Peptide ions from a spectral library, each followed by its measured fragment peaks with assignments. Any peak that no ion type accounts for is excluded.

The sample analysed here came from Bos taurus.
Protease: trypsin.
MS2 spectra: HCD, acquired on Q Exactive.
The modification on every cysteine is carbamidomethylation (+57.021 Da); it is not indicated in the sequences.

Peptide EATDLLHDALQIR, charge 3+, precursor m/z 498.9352
426.739 ; intensité 100 = y7²⁺
715.414 ; intensité 68 = y6
597.336 ; intensité 50 = y10²⁺
201.123 ; intensité 50 = internal DL-CO
175.119 ; intensité 43 = y1
539.822 ; intensité 37 = y9²⁺
416.262 ; intensité 37 = y3
600.383 ; intensité 35 = y5
852.477 ; intensité 30 = y7
647.859 ; intensité 25 = y11²⁺
229.119 ; intensité 25 = internal DL
173.092 ; intensité 24 = a2
251.149 ; intensité 23 = internal LH
483.280 ; intensité 20 = y8²⁺
253.092 ; intensité 20 = internal HD
183.077 ; intensité 20 = b2-H2O
366.181 ; intensité 18 = internal LHD
288.205 ; intensité 18 = y2
284.126 ; intensité 14 = b3-H2O
How sure: 0.99

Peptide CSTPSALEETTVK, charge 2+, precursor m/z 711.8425
1074.567 ; intensité 100 = y10
331.106 ; intensité 39 = b3-H2O
579.304 ; intensité 31 = y11-H2O²⁺
349.117 ; intensité 29 = b3
248.070 ; intensité 26 = b2
537.787 ; intensité 26 = y10²⁺
230.059 ; intensité 15 = b2-H2O
819.448 ; intensité 14 = y7
706.361 ; intensité 14 = y6
1175.607 ; intensité 12 = y11
977.520 ; intensité 11 = y9
890.475 ; intensité 8 = y8
220.076 ; intensité 8 = a2
588.313 ; intensité 8 = y11²⁺
185.092 ; intensité 8 = internal PS
147.112 ; intensité 8 = y1
702.826 ; intensité 6 = precursor-H2O²⁺
256.128 ; intensité 5 = internal PSA
577.326 ; intensité 5 = y5
448.281 ; intensité 5 = y4
1056.546 ; intensité 5 = y10-H2O
How sure: 0.99

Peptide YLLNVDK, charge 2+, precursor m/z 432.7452
249.159 ; intensité 100 = a2
588.338 ; intensité 93 = y5
147.113 ; intensité 55 = y1
701.413 ; intensité 39 = y6
262.140 ; intensité 23 = y2
361.208 ; intensité 18 = y3
475.251 ; intensité 17 = y4
How sure: 0.99

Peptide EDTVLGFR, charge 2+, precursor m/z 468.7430
492.293 ; intensité 100 = y4
379.209 ; intensité 93 = y3
175.119 ; intensité 29 = y1
591.366 ; intensité 24 = y5
692.417 ; intensité 22 = y6
328.113 ; intensité 18 = b3-H2O
How sure: 0.99